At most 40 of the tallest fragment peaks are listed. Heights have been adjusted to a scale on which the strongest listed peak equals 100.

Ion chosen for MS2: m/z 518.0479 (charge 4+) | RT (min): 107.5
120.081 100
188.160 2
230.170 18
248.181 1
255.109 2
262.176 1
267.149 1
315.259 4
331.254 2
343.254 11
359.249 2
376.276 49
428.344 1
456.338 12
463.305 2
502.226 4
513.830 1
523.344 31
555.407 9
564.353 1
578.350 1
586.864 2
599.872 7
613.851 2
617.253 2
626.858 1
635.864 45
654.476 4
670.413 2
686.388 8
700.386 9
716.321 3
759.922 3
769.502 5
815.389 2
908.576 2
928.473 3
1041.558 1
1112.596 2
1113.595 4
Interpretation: (+229.16)-LLVVDRETDEFFK(+229.16) [99%]
Modifications: a TMT 6/10/11-plex tag on the N-terminus and a TMT 6/10/11-plex tag on K13
Chemical formula: C90[13C]8H155N19[15N]2O27
Precursor mass error: +0.7 ppm
Bonds covered: 11 of 12
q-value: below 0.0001
Measured neutral mass: 2068.162 Da
Peak assignments:
m/z 120.081: Imm-F
m/z 376.276: y1
m/z 635.864: b9++
m/z 523.344: y2
m/z 230.170: tag ion
m/z 456.338: b2
m/z 343.254: b1
m/z 555.407: b3
m/z 700.386: b10++
m/z 769.502: b5
m/z 502.226: internal-DRET
m/z 315.259: a1
m/z 654.476: b4
m/z 670.413: y3
m/z 463.305: b6++
m/z 908.576: b6-NH3
m/z 359.249: y1-NH3
m/z 626.858: b9-H2O++
m/z 262.176: y2++
m/z 428.344: a2
m/z 578.350: b8++

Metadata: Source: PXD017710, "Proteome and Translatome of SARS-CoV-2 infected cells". The biological source of the sample is Homo sapiens. Sample details: run type: fraction series; material: cells; fraction: 4. Cleavage enzyme: trypsin. MS2 spectra: HCD, acquired on Q Exactive HF.